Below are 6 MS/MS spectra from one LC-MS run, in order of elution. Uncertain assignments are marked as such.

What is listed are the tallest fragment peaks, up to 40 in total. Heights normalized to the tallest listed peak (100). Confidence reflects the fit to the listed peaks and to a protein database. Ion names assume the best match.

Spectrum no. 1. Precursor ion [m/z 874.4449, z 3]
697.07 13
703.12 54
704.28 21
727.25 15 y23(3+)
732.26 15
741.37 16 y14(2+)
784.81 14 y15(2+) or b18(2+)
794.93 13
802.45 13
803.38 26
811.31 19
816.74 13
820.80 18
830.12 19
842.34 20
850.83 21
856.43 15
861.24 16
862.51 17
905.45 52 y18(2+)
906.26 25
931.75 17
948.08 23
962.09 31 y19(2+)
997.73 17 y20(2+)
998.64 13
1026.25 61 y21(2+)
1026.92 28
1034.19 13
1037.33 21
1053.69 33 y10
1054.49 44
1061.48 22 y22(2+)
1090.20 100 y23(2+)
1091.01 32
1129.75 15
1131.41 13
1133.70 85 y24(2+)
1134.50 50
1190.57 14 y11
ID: LGALSGAGALGLASYGAHGAQFPDAYGK via the M+1 peak
P(correct): 0.55
Runners-up: other 0.45

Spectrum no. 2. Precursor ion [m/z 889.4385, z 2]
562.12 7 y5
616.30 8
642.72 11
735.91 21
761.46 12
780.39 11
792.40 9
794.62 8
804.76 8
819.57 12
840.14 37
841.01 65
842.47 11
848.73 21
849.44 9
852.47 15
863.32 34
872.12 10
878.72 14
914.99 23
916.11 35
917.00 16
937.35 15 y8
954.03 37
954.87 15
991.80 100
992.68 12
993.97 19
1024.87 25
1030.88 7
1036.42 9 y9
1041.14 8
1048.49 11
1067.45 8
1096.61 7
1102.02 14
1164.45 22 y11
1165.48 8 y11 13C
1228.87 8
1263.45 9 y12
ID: GVDTAAVGAVFDISNADR
P(correct): 0.40
Runners-up: other 0.60

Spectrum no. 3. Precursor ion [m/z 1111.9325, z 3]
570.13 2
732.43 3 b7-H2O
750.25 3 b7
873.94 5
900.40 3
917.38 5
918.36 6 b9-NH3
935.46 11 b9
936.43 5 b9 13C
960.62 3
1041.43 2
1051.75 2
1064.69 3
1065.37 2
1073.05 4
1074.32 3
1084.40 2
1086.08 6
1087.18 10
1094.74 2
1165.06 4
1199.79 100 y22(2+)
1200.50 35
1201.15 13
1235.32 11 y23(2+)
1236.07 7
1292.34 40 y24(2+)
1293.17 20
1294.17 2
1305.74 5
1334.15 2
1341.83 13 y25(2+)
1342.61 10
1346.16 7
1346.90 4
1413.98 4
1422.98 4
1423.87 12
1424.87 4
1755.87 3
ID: SSVTLYVNAPEPPQVLQELQPVTVQSGKPAR via the M+1 peak
P(correct): 0.55
Runners-up: other 0.45

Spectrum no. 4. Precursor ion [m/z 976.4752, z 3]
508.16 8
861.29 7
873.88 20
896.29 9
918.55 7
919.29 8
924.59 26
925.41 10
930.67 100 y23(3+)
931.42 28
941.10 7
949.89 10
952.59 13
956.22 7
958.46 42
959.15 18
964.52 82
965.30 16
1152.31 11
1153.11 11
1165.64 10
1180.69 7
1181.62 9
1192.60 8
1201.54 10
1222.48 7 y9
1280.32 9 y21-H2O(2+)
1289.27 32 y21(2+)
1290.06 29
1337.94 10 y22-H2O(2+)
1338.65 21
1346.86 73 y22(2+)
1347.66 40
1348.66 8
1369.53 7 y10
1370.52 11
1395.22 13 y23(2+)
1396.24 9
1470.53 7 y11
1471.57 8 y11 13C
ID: HPN(+0.98)GTQETILLNHTFNETQIEWFR via the M+1 peak
P(correct): 0.40
Runners-up: other 0.60

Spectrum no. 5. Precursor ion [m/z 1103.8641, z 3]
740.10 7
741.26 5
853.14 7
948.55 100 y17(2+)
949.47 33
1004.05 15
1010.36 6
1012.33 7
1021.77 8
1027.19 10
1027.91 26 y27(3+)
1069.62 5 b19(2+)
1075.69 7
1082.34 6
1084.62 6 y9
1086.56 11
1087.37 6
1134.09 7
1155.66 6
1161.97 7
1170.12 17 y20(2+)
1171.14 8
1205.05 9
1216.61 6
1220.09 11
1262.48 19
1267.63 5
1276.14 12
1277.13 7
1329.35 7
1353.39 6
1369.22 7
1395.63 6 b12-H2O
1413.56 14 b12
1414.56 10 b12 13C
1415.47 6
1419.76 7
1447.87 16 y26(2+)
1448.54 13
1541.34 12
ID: EVWGTNALVEWQPPKDDGN(+0.98)SEITGYFVQK via the M+1 peak
P(correct): 0.90
Share of listed intensity explained: 42%

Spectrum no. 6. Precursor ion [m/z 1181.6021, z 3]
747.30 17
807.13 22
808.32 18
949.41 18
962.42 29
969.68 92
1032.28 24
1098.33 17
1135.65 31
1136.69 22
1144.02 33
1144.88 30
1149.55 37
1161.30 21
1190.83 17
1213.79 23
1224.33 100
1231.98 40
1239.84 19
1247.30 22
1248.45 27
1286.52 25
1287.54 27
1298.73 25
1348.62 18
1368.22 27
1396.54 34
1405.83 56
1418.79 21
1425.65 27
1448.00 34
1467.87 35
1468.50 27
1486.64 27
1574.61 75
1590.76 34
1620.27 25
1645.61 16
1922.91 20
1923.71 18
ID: unassigned

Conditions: Enzyme: trypsin. Spectra were acquired by CID fragmentation. Expect fragment mass errors of up to 0.5 m/z.